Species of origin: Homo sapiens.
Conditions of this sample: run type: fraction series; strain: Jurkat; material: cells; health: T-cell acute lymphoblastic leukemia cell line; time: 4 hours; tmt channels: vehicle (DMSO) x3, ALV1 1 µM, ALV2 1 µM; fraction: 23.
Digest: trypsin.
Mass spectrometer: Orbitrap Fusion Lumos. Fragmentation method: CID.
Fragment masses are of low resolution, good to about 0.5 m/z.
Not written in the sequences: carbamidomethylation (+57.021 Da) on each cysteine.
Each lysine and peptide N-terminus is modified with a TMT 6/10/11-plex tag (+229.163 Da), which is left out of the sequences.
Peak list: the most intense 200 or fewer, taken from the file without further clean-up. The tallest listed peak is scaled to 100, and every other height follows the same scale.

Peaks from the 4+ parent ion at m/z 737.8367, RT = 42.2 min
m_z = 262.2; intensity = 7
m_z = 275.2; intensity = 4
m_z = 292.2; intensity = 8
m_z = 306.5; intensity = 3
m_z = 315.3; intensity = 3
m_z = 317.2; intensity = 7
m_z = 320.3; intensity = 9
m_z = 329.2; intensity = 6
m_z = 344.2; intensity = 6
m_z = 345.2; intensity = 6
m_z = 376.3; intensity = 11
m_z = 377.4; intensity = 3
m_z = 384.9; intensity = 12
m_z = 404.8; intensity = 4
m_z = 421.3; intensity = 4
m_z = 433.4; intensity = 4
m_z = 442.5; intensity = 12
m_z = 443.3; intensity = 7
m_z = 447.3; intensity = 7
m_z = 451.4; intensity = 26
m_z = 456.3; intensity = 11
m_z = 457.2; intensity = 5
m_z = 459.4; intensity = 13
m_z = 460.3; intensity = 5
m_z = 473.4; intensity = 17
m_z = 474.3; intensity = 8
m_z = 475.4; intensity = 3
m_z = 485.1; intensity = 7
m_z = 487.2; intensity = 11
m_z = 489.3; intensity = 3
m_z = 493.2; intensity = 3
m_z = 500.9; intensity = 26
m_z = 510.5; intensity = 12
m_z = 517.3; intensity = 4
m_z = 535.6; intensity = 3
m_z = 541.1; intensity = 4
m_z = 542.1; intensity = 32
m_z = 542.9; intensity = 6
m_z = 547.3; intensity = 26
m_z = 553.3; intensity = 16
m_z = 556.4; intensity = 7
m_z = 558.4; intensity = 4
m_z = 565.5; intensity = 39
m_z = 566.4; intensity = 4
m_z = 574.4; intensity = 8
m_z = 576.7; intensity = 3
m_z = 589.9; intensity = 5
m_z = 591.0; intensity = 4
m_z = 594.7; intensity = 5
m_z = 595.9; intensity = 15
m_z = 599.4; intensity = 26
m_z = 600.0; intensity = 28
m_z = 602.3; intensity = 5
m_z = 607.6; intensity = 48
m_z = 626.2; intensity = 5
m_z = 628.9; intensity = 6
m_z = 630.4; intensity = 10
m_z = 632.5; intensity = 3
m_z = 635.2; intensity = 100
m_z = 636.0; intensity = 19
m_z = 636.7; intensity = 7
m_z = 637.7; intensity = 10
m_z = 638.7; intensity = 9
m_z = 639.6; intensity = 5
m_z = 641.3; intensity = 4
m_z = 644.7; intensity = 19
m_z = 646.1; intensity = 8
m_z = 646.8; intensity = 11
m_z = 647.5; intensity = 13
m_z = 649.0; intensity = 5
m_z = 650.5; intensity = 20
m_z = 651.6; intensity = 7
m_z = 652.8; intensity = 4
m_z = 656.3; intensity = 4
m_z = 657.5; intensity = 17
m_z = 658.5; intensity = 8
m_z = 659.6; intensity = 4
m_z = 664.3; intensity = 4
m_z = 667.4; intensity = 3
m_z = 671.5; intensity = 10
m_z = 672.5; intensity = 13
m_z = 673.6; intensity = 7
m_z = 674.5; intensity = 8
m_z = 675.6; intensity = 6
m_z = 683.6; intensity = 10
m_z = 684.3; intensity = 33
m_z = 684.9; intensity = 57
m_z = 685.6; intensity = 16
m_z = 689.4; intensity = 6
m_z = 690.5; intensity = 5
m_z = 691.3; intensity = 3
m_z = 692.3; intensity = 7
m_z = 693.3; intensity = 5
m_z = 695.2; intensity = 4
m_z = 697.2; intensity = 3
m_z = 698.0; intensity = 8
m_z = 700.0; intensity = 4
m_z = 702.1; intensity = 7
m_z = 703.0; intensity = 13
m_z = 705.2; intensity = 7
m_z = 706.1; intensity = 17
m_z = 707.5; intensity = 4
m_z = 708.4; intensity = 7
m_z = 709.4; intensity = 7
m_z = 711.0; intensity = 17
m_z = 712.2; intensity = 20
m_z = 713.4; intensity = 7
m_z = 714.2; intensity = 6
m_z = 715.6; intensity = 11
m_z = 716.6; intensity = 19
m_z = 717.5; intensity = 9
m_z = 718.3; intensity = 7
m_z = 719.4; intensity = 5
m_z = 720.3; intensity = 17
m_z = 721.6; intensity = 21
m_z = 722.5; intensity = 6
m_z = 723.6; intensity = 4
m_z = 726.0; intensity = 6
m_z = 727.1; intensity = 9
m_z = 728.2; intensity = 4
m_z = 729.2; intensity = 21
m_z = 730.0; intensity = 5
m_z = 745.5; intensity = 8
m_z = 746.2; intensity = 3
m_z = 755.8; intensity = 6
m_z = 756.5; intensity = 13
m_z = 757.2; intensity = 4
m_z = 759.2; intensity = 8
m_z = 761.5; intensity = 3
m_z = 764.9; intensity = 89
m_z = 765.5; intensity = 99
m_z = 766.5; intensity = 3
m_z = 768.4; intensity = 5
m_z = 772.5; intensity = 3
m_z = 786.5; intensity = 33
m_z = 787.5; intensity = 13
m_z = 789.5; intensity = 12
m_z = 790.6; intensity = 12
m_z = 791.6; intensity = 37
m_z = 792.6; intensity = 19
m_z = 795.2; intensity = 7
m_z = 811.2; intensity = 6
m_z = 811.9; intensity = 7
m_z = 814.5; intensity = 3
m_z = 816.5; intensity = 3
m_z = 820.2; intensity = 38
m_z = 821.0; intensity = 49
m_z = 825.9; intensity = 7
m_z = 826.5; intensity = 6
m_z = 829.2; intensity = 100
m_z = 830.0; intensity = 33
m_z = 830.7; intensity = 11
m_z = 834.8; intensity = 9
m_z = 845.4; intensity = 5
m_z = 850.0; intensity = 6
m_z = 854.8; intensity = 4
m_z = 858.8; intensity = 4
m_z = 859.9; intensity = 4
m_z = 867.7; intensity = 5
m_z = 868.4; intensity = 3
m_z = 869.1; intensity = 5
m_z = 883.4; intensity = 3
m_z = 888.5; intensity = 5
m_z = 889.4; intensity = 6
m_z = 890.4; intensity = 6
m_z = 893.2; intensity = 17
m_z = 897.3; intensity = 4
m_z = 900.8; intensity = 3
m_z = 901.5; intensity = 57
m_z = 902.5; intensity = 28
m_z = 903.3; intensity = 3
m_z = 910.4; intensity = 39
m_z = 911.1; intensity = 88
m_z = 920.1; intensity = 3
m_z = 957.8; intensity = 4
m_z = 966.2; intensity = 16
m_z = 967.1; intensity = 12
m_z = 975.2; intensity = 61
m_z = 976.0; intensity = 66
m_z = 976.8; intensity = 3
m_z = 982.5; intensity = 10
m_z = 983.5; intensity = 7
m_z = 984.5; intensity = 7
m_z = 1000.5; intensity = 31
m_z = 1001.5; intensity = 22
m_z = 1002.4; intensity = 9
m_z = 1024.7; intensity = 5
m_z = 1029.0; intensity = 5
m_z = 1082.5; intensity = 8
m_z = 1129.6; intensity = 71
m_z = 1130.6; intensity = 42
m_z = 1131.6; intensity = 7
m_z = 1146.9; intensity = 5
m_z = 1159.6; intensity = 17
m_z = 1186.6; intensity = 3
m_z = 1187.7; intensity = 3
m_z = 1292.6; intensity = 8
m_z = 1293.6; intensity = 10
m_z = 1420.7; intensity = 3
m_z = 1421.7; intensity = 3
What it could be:
  DNPTEDVEYQCVADN[+0.9840]CHSHAK	0.75
  DNPTEDVEYQ[+0.9840]CVADNCHSHAK	0.05
Too few site-determining ions to place the modification firmly.
Neutral mass: 2947.318 Da
What each peak is for the leading candidate: y1 = 376.3, y1 13C = 377.4, y2 = 447.3, b2 = 459.4, b2 13C = 460.3, y11+++ = 510.5, y12+++ = 553.3, b3 = 556.4, y8++ = 600.0, y13+++ = 607.6, y14+++ = 650.5, b4 = 657.5, b4 13C = 658.5, y4 = 671.5, y15+++ = 683.6, y10++ = 684.9, b10++ = 711.0, y11++ or y17+++ = 764.9, b5 = 786.5, b5 13C = 787.5, y12++ = 829.2, b6 = 901.5, b6 13C = 902.5, y13++ = 910.4, y14++ = 975.2, b7 = 1000.5, b7 13C = 1001.5, b8 = 1129.6, b8 13C = 1130.6, b9 = 1292.6, b10 = 1420.7, b10 13C = 1421.7